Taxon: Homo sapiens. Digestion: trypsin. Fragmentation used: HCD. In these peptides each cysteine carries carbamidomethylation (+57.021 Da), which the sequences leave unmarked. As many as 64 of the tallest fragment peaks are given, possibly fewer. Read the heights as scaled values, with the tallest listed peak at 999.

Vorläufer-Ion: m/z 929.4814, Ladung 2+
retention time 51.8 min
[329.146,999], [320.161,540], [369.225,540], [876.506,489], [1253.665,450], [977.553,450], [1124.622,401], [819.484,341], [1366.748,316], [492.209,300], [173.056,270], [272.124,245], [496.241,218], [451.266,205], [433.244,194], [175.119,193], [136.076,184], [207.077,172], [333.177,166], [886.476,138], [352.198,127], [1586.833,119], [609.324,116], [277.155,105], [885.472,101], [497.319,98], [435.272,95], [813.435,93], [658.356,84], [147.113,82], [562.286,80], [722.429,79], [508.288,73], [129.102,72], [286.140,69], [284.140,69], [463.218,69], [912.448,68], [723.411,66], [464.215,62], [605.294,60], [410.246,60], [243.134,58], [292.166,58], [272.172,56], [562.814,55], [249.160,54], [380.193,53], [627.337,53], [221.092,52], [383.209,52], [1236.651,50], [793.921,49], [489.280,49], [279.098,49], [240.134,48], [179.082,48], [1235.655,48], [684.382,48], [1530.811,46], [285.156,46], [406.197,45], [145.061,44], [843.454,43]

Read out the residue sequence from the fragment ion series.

Neutral precursor mass: 1856.948 Da, from m/z 929.4814 at charge 2+.

Here is the y series, read from the C-terminus and starting from water plus a proton (19.018):
y1 175.119: +156.101 = R
y2 272.172: +97.053 = P
y3 369.225: +97.053 = P
y4 497.319: +128.094 = K
y6 722.429: +225.110 = a gap consistent with P + Q
y7 819.484: +97.055 = P
y8 876.506: +57.022 = G
y9 977.553: +101.047 = T
y10 1124.622: +147.069 = F
y11 1253.665: +129.043 = E
y12 1366.748: +113.083 = L/I
y14 1586.833: +220.085 = a gap consistent with G + Y
From the last y ion to the intact peptide (MH+): 271.12 = a gap consistent with D + R

b series, read from the N-terminus, beginning at a proton (1.007):
b? 173.056: +172.049 = a gap consistent with D + G
b? 272.124: +99.068 = V
b? 329.146: +57.022 = G
b? 492.209: +163.063 = Y
b? 605.294: +113.085 = L/I

These steps get as far as [gap 172.049]VGYLEFTGP[gap 225.110]KPPR, leaving the gaps open. L is written for L/I.

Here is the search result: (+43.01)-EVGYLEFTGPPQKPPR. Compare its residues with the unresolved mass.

172.049 = (+43.01)-E (calculated 172.048)
225.110 = PQ (calculated 225.111)
Its calculated mass is 1856.942 Da, and the precursor gives 1856.948.

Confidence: 0.99
Peak labels: 136.076 [Y immonium], 145.061 [a1], 173.056 [b1], 175.119 [y1], 221.092 [int(GY)], 243.134 [int(LE)], 249.160 [int(YL-CO)], 272.124 [b2], 272.172 [y2], 277.155 [int(YL)], 320.161 [int(VGY)], 329.146 [b3], 352.198 [y3-NH3], 369.225 [y3], 380.193 [int(GPPQ)], 406.197 [int(YLE)], 433.244 [int(VGYL)], 451.266 [int(PPQK)], 463.218 [int(GYLE)], 464.215 [a4], 489.280 [y9++], 492.209 [b4], 497.319 [y4], 562.814 [y10++], 605.294 [b5], 627.337 [y11++], 722.429 [y6], 793.921 [y14++], 819.484 [y7], 843.454 [y15++], 876.506 [y8], 977.553 [y9], 1124.622 [y10], 1235.655 [y11-H2O], 1236.651 [y11-H2O isotope], 1253.665 [y11], 1366.748 [y12], 1586.833 [y14]